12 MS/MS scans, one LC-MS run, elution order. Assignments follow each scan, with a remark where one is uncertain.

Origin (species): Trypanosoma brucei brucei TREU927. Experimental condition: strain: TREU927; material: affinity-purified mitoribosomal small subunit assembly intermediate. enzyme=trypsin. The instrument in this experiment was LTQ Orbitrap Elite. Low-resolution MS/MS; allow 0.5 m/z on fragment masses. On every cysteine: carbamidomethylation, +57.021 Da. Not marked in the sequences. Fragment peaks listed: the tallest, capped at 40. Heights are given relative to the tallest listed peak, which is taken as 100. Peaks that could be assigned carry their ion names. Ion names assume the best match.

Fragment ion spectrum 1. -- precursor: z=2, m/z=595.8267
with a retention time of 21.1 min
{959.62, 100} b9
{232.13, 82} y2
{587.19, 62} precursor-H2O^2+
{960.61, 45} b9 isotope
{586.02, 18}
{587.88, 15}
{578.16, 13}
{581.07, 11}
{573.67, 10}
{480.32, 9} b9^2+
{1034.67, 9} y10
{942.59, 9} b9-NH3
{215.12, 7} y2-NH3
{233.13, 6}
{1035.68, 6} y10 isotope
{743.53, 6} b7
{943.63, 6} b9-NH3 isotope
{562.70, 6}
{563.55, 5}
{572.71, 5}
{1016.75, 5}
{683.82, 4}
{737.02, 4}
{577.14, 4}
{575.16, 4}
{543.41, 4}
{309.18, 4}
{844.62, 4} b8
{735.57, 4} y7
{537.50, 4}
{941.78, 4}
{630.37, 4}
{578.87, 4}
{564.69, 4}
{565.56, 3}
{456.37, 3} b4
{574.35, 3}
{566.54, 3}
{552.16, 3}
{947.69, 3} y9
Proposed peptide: RSVLSSLTN[+0.9840]GR
Confidence: 99%
Modified residues: deamidation on N9
From protein: Small ribosomal subunit protein mS29 (Tb06.3A7.780, Q585C2)
Protein positions: 132-142
Organism: Trypanosoma brucei

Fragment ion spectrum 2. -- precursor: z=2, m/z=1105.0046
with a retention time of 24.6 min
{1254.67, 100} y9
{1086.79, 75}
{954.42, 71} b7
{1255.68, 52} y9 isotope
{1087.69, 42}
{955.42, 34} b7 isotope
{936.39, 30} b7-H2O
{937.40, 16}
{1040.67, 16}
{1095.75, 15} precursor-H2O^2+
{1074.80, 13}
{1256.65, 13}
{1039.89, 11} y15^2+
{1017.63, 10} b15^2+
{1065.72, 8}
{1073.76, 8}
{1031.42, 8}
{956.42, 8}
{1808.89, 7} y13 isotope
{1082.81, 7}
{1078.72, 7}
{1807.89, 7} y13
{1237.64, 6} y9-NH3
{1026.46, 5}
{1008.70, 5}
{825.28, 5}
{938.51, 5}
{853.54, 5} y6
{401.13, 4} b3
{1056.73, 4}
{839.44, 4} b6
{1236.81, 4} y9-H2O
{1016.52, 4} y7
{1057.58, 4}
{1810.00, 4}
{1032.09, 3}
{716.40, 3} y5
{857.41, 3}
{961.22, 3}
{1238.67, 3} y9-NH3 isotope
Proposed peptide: ERDFYQDHTYHNQWLR as its M+1 isotope
Confidence: 99%
Modified residues: none
From protein: KOW domain-containing protein (Tb03.30P12.320, Q57ZE0)
Protein positions: 101-116
Organism: Trypanosoma brucei

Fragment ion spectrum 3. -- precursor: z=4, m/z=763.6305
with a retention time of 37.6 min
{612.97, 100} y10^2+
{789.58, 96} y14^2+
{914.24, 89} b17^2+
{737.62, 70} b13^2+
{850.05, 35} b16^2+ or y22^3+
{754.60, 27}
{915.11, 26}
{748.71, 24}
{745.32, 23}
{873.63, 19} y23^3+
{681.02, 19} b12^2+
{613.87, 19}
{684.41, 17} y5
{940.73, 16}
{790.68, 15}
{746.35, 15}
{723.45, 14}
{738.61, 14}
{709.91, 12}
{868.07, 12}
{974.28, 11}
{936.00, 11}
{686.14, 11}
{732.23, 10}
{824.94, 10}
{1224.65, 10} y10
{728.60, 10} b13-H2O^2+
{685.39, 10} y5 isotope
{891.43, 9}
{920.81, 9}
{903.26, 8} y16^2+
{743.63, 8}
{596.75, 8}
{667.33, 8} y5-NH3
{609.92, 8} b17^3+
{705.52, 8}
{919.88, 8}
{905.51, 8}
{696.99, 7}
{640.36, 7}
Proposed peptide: MTSIAHFAHIHNIPGAQPPSCVVSHWR as its M+1 isotope
Confidence: 85%
Other possibilities: other - 15%
Modified residues: only the fixed ones
From protein: Methyltransferase (Tb11.02.5100, Q384U7)
Protein positions: 422-448
Organism: Trypanosoma brucei

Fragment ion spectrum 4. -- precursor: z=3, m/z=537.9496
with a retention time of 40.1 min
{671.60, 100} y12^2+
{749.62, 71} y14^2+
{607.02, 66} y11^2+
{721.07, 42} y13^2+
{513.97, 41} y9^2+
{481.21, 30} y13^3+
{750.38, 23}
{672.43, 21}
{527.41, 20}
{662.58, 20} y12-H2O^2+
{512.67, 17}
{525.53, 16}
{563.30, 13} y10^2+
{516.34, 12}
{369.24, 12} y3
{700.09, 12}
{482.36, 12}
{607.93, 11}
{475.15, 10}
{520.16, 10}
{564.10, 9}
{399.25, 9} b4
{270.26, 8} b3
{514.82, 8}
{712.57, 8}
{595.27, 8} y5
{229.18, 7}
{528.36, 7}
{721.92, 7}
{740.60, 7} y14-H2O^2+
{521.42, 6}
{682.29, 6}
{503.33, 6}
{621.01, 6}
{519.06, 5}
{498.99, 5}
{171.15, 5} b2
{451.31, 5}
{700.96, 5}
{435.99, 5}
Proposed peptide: LGVESVGCDVLLGHR as its M+1 isotope
Confidence: 99%
Modified residues: only the fixed ones
From protein: Uncharacterized protein (Tb04.26G5.310, Q585J7)
Protein positions: 318-332
Organism: Trypanosoma brucei

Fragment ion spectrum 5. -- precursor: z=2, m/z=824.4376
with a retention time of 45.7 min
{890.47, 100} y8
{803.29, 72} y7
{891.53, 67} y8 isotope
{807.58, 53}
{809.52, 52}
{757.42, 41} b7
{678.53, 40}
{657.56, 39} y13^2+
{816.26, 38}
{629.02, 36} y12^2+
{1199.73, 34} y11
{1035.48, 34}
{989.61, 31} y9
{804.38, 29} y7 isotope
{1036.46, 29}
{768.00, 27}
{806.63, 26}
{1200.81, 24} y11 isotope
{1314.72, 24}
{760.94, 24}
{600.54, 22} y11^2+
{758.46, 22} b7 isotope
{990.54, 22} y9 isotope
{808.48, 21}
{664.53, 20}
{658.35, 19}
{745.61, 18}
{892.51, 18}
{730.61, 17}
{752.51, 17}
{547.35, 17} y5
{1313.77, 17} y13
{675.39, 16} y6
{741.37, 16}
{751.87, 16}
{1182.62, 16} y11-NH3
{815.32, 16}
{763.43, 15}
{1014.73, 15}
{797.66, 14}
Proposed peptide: WFGGPIVSQQSATLR as its M+1 isotope
Confidence: 99%
Modified residues: none
From protein: Uncharacterized protein (Tb11.01.2640, Q383J2)
Protein positions: 238-252
Organism: Trypanosoma brucei

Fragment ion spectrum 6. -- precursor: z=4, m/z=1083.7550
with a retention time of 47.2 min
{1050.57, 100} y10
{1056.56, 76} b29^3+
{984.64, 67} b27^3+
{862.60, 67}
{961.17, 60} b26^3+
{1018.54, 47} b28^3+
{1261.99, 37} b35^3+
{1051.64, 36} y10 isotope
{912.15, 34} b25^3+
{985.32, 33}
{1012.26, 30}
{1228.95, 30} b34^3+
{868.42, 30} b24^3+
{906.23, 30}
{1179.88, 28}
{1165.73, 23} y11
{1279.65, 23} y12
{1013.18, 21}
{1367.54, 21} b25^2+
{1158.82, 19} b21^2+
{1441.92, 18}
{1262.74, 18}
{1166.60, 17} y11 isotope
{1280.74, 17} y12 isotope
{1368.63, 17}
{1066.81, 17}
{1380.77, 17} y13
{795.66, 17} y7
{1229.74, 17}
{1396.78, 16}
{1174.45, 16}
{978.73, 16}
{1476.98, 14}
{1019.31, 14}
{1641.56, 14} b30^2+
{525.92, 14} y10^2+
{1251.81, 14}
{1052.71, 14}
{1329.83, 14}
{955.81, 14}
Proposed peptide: MGTPTHTPNELANRHEGETLEANTMFATNDPSAFVSDTVK as its M+1 isotope
Confidence: 45%
Other possibilities: MGTPTHTPNELAN[+0.9840]RHEGETLEANTMFATNDPSAFVSDTVK - 15%; MGTPTHTPNELANRHEGETLEAN[+0.9840]TMFATNDPSAFVSDTVK - 15%; MGTPTHTPN[+0.9840]ELANRHEGETLEANTMFATNDPSAFVSDTVK - 10%; other - 15%
A deamidated peptide is hard to tell from a heavier isotope of the unmodified one.
From protein: Uncharacterized protein (Tb11.02.2250, Q385V2)
Protein positions: 1448-1487
Organism: Trypanosoma brucei

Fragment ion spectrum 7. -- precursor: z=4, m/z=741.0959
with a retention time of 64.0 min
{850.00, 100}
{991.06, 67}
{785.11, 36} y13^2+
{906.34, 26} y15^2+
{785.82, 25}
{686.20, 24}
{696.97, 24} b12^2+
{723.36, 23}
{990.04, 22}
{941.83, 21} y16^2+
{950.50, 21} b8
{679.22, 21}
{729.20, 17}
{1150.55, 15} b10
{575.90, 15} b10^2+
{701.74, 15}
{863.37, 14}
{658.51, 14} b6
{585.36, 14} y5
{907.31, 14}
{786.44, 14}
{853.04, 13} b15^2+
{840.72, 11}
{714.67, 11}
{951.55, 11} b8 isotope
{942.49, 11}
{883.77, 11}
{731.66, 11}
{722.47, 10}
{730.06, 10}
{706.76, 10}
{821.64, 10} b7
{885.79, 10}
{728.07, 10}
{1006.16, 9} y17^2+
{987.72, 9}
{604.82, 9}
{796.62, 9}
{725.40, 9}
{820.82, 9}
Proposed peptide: REATEAYEEALEVVNSFHNWGESHR as its M+1 isotope
Confidence: 55%
Other possibilities: REATEAYEEALEVVN[+0.9840]SFHNWGESHR - 20%; REATEAYEEALEVVNSFHN[+0.9840]WGESHR - 15%
A deamidated peptide is hard to tell from a heavier isotope of the unmodified one.
From protein: Tetratricopeptide repeat (Tb06.4F7.470, Q585Z1)
Protein positions: 227-251
Organism: Trypanosoma brucei

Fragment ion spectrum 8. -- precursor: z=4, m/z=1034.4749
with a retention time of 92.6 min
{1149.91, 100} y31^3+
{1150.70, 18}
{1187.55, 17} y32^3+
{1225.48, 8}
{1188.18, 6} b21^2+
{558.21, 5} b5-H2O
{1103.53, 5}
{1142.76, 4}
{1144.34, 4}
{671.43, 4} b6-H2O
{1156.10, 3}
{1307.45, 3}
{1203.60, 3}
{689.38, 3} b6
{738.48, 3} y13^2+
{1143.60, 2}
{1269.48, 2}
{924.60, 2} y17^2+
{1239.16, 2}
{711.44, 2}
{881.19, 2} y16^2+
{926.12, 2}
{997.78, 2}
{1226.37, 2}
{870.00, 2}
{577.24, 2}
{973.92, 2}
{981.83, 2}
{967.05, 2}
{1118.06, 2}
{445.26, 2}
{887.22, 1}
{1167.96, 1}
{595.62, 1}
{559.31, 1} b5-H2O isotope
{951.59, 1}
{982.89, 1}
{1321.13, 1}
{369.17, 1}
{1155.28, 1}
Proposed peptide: ESDMLIPMSELLYDAAELEDSGEVGEVTSRPTAELCR with a sodium ion in place of a proton (+21.982 Da) (unlocalised)
Confidence: 40%
Other possibilities: other - 60%

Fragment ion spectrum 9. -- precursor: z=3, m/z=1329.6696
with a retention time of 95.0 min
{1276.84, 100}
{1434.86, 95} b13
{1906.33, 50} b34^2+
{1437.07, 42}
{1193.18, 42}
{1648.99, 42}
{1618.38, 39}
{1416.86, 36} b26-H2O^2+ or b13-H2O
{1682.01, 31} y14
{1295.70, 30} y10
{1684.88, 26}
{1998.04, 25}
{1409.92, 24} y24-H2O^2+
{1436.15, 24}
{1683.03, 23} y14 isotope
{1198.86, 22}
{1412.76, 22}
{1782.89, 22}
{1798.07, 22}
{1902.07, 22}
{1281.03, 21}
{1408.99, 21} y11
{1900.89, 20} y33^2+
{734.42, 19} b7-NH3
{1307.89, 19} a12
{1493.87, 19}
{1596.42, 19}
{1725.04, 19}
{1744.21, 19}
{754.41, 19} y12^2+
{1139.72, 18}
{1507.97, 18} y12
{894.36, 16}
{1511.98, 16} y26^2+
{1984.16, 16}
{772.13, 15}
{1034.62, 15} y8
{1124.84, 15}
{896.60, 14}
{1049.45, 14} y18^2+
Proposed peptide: LAVVRPDLVGEWVPELNDSDVSSVLCTSTIDAWWR as its M+2 isotope
Confidence: 55%
Other possibilities: LAVVRPDLVGEWVPELN[+0.9840]DSDVSSVLCTSTIDAWWR as its M+1 isotope - 35%
A deamidated peptide is hard to tell from a heavier isotope of the unmodified one.
From protein: Treble clef zinc finger domain-containing protein (TB927.1.1730, Q4GZ46)
Protein positions: 80-114
Organism: Trypanosoma brucei

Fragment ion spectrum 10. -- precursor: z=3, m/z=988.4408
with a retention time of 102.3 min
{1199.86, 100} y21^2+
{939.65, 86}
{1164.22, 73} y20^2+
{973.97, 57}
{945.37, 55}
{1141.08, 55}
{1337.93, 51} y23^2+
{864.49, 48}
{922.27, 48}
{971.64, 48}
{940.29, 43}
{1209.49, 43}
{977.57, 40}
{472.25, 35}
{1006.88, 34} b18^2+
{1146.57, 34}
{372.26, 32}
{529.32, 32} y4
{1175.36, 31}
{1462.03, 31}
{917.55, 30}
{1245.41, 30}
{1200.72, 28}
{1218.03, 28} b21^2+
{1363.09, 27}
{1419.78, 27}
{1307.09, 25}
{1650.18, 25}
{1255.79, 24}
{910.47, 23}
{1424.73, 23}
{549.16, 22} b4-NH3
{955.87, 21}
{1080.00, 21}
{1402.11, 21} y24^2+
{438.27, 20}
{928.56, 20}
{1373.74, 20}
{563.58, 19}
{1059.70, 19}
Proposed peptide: CEFEAGQAVTTDGDVYMDYFLQLLR + a sodium ion in place of a proton (+21.982 Da) (site open)
Confidence: 30%
Other possibilities: other - 70%

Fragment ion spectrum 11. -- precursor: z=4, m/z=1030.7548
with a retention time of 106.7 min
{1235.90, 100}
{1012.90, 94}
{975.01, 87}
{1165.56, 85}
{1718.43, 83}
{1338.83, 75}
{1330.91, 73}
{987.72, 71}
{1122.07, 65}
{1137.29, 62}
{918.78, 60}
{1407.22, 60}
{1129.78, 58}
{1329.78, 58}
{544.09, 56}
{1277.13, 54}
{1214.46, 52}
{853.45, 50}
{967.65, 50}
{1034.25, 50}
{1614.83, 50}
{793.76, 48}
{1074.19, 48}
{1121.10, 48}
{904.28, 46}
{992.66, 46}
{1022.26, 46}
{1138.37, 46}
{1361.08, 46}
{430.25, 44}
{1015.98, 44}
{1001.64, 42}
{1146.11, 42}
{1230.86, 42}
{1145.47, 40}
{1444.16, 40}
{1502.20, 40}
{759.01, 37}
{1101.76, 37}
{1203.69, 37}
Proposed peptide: no confident match

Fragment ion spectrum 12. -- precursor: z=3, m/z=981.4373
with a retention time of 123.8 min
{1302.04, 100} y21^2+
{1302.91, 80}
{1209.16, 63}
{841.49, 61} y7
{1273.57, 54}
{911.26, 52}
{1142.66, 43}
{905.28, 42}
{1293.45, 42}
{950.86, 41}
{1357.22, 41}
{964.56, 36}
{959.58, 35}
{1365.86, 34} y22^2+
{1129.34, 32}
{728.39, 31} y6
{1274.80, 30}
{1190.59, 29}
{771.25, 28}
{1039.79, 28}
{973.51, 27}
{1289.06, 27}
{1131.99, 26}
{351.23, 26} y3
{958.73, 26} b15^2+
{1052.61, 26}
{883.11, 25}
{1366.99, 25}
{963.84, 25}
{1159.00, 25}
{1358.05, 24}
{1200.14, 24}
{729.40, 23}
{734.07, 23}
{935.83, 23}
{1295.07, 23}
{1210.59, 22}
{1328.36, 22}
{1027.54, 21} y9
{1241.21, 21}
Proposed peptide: VLQWCCLNMSNLQMDGELYVDFGK plus a sodium ion in place of a proton (+21.982 Da), site not determined
Confidence: 40%
Other possibilities: other - 60%